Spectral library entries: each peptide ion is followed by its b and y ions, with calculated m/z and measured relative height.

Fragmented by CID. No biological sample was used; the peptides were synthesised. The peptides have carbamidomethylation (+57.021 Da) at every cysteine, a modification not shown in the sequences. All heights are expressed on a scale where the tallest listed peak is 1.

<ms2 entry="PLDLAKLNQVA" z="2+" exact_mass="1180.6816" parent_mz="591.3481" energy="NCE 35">
<MZ>546.824 510.292 497.290 971.552 326.171 439.255 743.441 993.573 672.404 638.387 751.471 856.525 865.514 211.144 544.309 189.123 431.225 433.261 317.182 542.822 1084.636</MZ>
<height>1.00 0.62 0.49 0.36 0.33 0.23 0.23 0.20 0.19 0.14 0.13 0.12 0.11 0.09 0.05 0.04 0.04 0.04 0.02 0.02 0.02</height>
<ann>"b10(2+)" "b5" "b9(2+)" "y9" "b3" "b4" "y7" "b9" "y6" "b6" "b7" "y8" "b8" "b2" "y5" "y2" "y4" "b8(2+)" "y3" "y10(2+)" "y10"</ann>
</ms2>

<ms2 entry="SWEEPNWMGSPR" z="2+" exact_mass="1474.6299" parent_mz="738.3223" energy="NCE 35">
<MZ>944.441 1073.483 1202.526 532.204 547.266 274.119 416.225 1060.419 403.161 1204.473 929.379 272.172 359.204 1117.441 472.724 601.767 847.388 694.806 733.345 537.245</MZ>
<height>1.00 0.30 0.28 0.27 0.19 0.18 0.18 0.13 0.12 0.12 0.11 0.07 0.06 0.06 0.05 0.05 0.03 0.02 0.02 0.01</height>
<ann>"y8" "y9" "y10" "b4" "y5" "b2" "y4" "b8" "b3" "b10" "b7" "y2" "y3" "b9" "y8(2+)" "y10(2+)" "y7" "y11(2+)" "y6" "y9(2+)"</ann>
</ms2>

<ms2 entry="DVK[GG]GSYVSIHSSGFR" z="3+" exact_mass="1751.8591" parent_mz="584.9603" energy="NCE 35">
<MZ>648.820 514.262 769.889 457.241 553.273 690.332 620.309 495.262 345.670 445.728 466.241 475.733 576.793 803.416 890.448 215.103 379.209 601.294 764.357</MZ>
<height>1.00 0.79 0.24 0.23 0.08 0.07 0.06 0.05 0.04 0.04 0.03 0.03 0.03 0.02 0.02 0.01 0.01 0.01 0.01</height>
<ann>"y12(2+)" "b4" "y13(2+)" "b3" "y5" "y6" "y11(2+)" "y9(2+)" "y6(2+)" "y8(2+)" "y4" "b8(2+)" "y10(2+)" "y7" "y8" "b2" "y3" "b5" "b6"</ann>
</ms2>

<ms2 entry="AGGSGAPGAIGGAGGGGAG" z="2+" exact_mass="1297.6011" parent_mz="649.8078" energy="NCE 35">
<MZ>898.438 560.242 739.373 401.178 673.326 626.289 924.453 503.221 796.395 375.162 446.199 555.252 1026.496 1152.539 744.363 801.385 853.416 969.475 981.475 1038.496 1095.518 261.119 273.119 318.141 330.141 498.231</MZ>
<height>1.00 0.49 0.42 0.29 0.22 0.20 0.10 0.08 0.07 0.05 0.03 0.03 0.03 0.03 0.02 0.02 0.02 0.02 0.02 0.02 0.02 0.01 0.01 0.01 0.01 0.01</height>
<ann>"y13" "y9" "b10" "b6" "y10" "b9" "b13" "y8" "b11" "y6" "y7" "b8" "y15" "b17" "y11" "y12" "b12" "y14" "b14" "b15" "b16" "y4" "b4" "y5" "b5" "b7"</ann>
</ms2>

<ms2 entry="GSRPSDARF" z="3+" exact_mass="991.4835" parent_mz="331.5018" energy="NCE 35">
<MZ>424.722 393.224 300.640 301.162 508.251 243.127 346.672 468.238 254.629 322.187 145.061 414.210 166.086 485.247 595.283</MZ>
<height>1.00 0.34 0.25 0.25 0.19 0.16 0.16 0.16 0.12 0.12 0.09 0.09 0.06 0.06 0.03</height>
<ann>"y7(2+)" "y3" "b6(2+)" "b3" "y4" "b5(2+)" "y6(2+)" "y8(2+)" "y4(2+)" "y2" "b2" "b8(2+)" "y1" "b5" "y5"</ann>
</ms2>

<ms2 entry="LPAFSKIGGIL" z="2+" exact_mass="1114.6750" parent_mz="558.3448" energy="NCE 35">
<MZ>501.803 905.545 687.440 834.508 492.797 211.144 429.250 282.181 436.255 600.408 871.504 984.588 1002.598 472.313 644.377 757.461 516.282</MZ>
<height>1.00 0.22 0.19 0.15 0.11 0.05 0.05 0.04 0.04 0.03 0.03 0.03 0.03 0.02 0.02 0.02 0.01</height>
<ann>"y10(2+)" "y9" "y7" "y8" "b10(2+)" "b2" "b4" "b3" "b9(2+)" "y6" "b9" "b10" "y10" "y5" "b6" "b7" "b5"</ann>
</ms2>

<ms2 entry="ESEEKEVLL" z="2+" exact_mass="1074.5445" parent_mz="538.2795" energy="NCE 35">
<MZ>472.732 245.186 944.457 831.373 473.297 601.392 730.435 859.477 416.190 344.254 430.242 473.758 475.167 732.305 217.082 603.262 346.124</MZ>
<height>1.00 0.89 0.79 0.66 0.30 0.26 0.15 0.15 0.11 0.06 0.06 0.06 0.06 0.06 0.04 0.04 0.02</height>
<ann>"b8(2+)" "y2" "b8" "b7" "y4" "y5" "y6" "y7" "b7(2+)" "y3" "y7(2+)" "y8(2+)" "b4" "b6" "b2" "b5" "b3"</ann>
</ms2>